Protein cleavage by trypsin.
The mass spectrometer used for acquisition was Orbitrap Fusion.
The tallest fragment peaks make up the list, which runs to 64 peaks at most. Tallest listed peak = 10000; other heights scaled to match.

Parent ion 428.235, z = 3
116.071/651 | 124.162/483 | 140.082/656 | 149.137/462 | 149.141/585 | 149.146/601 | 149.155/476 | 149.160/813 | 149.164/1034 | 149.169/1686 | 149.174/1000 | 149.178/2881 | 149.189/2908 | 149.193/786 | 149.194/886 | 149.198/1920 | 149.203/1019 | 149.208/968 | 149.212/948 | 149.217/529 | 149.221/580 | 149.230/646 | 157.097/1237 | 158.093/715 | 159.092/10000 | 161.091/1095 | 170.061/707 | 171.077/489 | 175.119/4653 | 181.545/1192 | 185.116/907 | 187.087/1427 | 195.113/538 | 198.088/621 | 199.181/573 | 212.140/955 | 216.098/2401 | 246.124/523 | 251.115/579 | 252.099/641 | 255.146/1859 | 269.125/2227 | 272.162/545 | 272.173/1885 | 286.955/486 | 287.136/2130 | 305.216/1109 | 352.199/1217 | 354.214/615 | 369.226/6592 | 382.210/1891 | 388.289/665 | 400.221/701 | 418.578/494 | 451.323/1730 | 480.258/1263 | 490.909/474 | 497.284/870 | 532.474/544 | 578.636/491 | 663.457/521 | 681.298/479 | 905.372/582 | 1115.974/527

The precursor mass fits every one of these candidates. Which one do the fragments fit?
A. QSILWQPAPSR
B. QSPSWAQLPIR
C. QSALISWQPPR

The answer is QSALISWQPPR, option C.

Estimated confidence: 0.99
Identified fragments:
ion	m/z
y1	175.119
y2	272.173
y3	369.226
y3^2	185.116
y4	497.284
b2	216.098
b3	287.136
b4	400.221
y1-NH3	158.093
y2-NH3	255.146
y3-NH3	352.199
y4-NH3	480.258
b2-H2O	198.088
b3-H2O	269.125
b4-H2O	382.210
internal PP	195.113
internal SAL	272.162
imm(W)	159.092